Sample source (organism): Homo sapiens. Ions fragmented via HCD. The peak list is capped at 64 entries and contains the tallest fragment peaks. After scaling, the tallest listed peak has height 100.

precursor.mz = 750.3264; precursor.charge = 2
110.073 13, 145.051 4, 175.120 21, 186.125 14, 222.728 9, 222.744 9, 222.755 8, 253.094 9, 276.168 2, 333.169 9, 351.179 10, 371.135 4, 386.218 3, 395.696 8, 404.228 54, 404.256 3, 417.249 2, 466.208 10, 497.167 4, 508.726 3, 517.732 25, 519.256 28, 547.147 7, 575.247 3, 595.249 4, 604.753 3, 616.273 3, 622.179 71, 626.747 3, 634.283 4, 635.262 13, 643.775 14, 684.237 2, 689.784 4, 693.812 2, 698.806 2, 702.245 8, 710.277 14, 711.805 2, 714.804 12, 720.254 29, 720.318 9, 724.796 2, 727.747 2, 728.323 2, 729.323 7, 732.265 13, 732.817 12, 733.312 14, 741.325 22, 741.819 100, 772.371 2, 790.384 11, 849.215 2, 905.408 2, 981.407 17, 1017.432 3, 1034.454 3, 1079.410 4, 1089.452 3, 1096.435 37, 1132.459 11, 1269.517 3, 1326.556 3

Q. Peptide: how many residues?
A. Residues: 12.

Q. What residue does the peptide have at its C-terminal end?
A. R = arginine.

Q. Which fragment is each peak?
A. imm(H) at 110.073 | y1 at 175.120 | a2 at 186.125 | int HD at 253.094 | y2 at 276.168 | b3-18 at 333.169 | b3 at 351.179 | y3-18 at 386.218 | y6^2+ at 395.696 | y3 at 404.228 | b4 at 466.208 | int HDED at 497.167 | y8-18^2+ at 508.726 | y8^2+ at 517.732 | y4 at 519.256 | y9^2+ at 575.247 | b5 at 595.249 | y5-18 at 616.273 | y5 at 634.283 | y10-17^2+ at 635.262 | y10^2+ at 643.775 | b6 at 710.277 | precursor-18^2+ at 741.325 | precursor-17^2+ at 741.819 | y6-18 at 772.371 | y6 at 790.384 | y7 at 905.408 | b8 at 981.407 | y8-17 at 1017.432 | y8 at 1034.454 | b9-17 at 1079.410 | b9 at 1096.435 | y9-17 at 1132.459 | y10-17 at 1269.517

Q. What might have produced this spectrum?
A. NVHDEDRDDQTR - firm